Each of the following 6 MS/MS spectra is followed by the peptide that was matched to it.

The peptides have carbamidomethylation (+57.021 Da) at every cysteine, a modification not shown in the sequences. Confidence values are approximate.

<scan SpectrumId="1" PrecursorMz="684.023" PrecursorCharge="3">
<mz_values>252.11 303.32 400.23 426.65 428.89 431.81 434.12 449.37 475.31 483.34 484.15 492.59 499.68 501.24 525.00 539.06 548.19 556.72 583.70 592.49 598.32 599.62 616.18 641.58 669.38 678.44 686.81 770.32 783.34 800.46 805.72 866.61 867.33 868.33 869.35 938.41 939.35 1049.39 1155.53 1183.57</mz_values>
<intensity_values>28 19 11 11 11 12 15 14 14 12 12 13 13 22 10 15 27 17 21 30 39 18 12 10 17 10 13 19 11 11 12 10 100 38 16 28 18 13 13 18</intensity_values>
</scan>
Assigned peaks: y2 252.11; b3 400.23; y8 2+ 434.12; b8 2+ 449.37; b9 2+ 492.59; b10 2+ 556.72; b11 2+ 592.49; b5 598.32; b6 669.38; y7 770.32; y8 867.33; y8 13C 868.33; y9 938.41; y9 13C 939.35; b11 1183.57
Peptide call: R(+10.01)K(+8.01)PPTANNSQAPSTNSEPK(+8.01)
Confidence: 99%
Modifications: a heavy SILAC label on R1, a heavy SILAC label on K2 and a heavy SILAC label on K19
Observed mass: 2049.047 Da
Stretches of unproven order: R1-P3, P4-T5, S13-E17, P18-K19

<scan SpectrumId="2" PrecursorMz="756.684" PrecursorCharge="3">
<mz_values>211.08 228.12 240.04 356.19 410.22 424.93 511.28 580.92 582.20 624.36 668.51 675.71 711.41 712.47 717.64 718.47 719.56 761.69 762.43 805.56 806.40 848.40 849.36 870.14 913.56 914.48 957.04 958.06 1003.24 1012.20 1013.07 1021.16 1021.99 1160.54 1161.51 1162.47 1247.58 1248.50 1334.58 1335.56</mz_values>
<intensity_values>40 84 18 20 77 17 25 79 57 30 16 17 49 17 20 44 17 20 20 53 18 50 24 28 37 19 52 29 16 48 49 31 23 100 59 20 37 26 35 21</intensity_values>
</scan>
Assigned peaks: b2-NH3 211.08; b2 228.12; b3 356.19; y4 410.22; y8 2+ 424.93; y5 511.28; y11 2+ 580.92; y6 582.20; y12 2+ 624.36; y7 711.41; y7 13C 712.47; y14 2+ 718.47; y15 2+ 761.69; y16 2+ 805.56; y8 848.40; y8 13C 849.36; y17 2+ 870.14; y18 2+ 913.56; y19 2+ 957.04; y20 2+ 1021.16; y11 1160.54; y11 13C 1161.51; y12 1247.58; y12 13C 1248.50; y13 1334.58; y13 13C 1335.56
Peptide call: VQQSSESSTSSPSQHEATPGAR(+10.01)
Confidence: 99%
Modifications: a heavy SILAC label on R22
Observed mass: 2267.030 Da
Stretches of unproven order: V1-Q2, P12-Q14, P19-R22

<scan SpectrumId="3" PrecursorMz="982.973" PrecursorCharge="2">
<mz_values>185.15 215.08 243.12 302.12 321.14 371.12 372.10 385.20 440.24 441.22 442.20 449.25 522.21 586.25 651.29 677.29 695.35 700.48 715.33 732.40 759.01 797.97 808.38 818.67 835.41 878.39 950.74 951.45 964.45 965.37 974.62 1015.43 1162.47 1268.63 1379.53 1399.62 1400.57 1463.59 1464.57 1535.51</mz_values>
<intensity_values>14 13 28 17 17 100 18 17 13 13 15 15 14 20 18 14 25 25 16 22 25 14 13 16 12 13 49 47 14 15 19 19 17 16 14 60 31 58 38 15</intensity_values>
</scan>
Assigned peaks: a2 215.08; b2 243.12; y2 302.12; b3 371.12; b3 13C 372.10; y3 449.25; y4 586.25; y5 715.33; y12 2+ 732.40; b13 2+ 759.01; y13 2+ 797.97; b8 951.45; b12 1379.53; y12 1463.59; y12 13C 1464.57
Peptide call: LEQMPSK(+8.01)EDAIEHFM(+15.99)K(+8.01)
Confidence: 99%
Modifications: a heavy SILAC label on K7, oxidation on M15 and a heavy SILAC label on K16
Observed mass: 1963.931 Da
Stretches of unproven order: L1-E2, P5-E8, D9-I11, M15-K16

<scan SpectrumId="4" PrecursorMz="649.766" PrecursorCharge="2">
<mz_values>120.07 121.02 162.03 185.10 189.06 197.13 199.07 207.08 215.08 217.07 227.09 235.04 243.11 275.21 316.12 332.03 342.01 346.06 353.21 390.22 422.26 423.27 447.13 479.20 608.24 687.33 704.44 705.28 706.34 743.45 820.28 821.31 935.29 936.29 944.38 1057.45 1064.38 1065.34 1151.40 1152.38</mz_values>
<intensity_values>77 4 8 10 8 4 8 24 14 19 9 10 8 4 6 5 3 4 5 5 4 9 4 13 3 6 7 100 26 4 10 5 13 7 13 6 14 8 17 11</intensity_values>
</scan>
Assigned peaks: y1 185.10; a2 207.08; b2-H2O 217.07; b2 235.04; y2 316.12; b3-H2O 346.06; y5 2+ 353.21; y3 or b4 479.20; y4 608.24; y5-H2O 687.33; y5 705.28; y5 13C 706.34; y6 or b7 820.28; y7 935.29; y7 13C 936.29; y8 1064.38; y8 13C 1065.34; y9 1151.40; y9 13C 1152.38
Peptide call: FSEDDPEYMR(+10.01)
Confidence: 99%
Modifications: a heavy SILAC label on R10
Observed mass: 1297.517 Da
Stretches of unproven order: E7-Y8

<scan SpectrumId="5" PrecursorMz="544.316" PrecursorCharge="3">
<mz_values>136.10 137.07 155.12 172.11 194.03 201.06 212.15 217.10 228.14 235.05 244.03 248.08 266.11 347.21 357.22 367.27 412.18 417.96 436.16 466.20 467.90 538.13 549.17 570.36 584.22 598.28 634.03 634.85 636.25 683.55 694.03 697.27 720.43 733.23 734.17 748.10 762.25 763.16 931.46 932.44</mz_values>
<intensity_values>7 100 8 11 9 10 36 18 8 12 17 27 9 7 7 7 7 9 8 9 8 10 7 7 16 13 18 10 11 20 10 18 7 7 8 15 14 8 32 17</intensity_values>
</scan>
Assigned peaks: y1-H2O 137.07; y1 155.12; y2-H2O 194.03; y2 212.15; b2-H2O 248.08; b2 266.11; b3-H2O 347.21; y4 412.18; y8 2+ 417.96; b4 436.16; y9 2+ or y5-NH3 466.20; b9 2+ 467.90; y6 584.22; y12 2+ 598.28; y13 2+ 634.03; y14 2+ 683.55; y7 697.27; y15 2+ 748.10; y9 931.46; y9 13C 932.44
Peptide call: K(+8.01)EVAGAK(+8.01)PHITAAEGK(+8.01)
Confidence: 99%
Modifications: a heavy SILAC label on K1, a heavy SILAC label on K7 and a heavy SILAC label on K16
Observed mass: 1629.926 Da
Stretches of unproven order: G5-K7, T11-A12, A13-E14

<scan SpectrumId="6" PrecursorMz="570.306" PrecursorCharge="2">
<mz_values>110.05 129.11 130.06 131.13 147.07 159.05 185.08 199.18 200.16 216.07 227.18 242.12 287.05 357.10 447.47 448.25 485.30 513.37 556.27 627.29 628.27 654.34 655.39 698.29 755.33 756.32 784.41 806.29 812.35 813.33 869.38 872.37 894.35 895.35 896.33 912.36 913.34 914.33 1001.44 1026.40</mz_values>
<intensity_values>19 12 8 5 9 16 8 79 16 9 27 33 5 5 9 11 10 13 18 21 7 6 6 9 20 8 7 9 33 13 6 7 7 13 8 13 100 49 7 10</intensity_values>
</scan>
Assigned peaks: y1 185.08; a2 199.18; b2 227.18; y2 242.12; y3 357.10; y10-H2O 2+ 448.25; y4 485.30; b6 513.37; y5 556.27; y6 627.29; y6 13C 628.27; b8 655.39; y7 698.29; y8 755.33; y8 13C 756.32; y9 812.35; y9 13C 813.33; y10-H2O 895.35; y10-H2O 13C 896.33; y10 913.34; y10 13C 914.33; y11 1026.40
Peptide call: IITGGAAAQDGR(+10.01)
Confidence: 99%
Modifications: a heavy SILAC label on R12
Observed mass: 1138.597 Da
Stretches of unproven order: none

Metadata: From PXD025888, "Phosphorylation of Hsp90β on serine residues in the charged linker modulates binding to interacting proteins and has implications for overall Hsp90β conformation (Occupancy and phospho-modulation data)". The sample was taken from Homo sapiens. The measurements were made on Orbitrap Fusion. MS2 resolution: low (0.5 m/z tolerance).